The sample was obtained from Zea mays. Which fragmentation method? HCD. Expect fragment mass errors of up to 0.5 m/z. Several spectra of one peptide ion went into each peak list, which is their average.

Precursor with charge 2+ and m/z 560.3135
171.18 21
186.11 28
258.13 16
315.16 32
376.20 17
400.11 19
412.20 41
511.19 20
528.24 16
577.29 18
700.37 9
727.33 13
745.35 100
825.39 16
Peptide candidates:
1. LYVSNLPWK: 0.90
PTMs: none
Formula: C55H82N12O13
Theoretical neutral mass: 1118.6124 Da
Bonds covered: 2 of 8
Peak assignments: 315.16 is y2-H2O, 376.20 is b3, 412.20 is y3-H2O, 577.29 is b5, 727.33 is y6-NH3, 825.39 is y7-H2O